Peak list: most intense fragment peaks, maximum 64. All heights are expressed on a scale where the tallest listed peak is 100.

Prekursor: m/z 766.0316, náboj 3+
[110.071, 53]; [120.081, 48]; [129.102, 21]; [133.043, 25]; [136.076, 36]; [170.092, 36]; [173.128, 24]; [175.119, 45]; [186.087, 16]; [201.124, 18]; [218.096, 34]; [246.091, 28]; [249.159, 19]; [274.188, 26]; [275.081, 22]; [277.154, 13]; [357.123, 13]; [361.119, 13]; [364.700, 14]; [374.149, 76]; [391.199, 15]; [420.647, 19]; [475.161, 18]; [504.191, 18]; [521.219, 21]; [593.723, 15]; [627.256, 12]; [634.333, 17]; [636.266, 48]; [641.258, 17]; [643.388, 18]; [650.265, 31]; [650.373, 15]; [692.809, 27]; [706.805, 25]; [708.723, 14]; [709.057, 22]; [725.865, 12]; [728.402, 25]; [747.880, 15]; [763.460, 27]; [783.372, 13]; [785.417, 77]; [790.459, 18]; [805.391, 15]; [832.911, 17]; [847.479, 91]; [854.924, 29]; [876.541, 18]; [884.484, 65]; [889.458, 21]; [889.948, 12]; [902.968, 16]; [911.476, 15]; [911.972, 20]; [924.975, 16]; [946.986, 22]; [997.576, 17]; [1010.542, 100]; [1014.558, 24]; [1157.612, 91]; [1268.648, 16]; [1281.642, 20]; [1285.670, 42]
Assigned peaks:
ion	m/z
y1 +R	175.119
y2 +V	274.188
y6++	364.700
y7 +G	785.417
y8 +V	884.484
y9 +I	997.576
y15++	805.391
y16++ +V	854.924
y17++ +I	911.476
y18++ +A	946.986
b3 +GGC(cam)	275.081
b5 +EA	475.161
int(C(cam)EA)	361.119
immonium C(cam)	133.043
y17++ iso1	911.972
Top candidate: GGC(cam)EAIVDTGTSLIVGPVEEVR plus a calcium ion in place of two protons (+37.947 Da), site not determined
Confidence: 0.90
Observed mass: 2295.073 Da

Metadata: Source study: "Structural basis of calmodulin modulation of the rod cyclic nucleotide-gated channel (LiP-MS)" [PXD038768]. The material is from Bos taurus. Sample details: material: rod outer segment membranes. Digested with trypsin. The measurements used Orbitrap Exploris 480 as the mass spectrometer and HCD for fragmentation.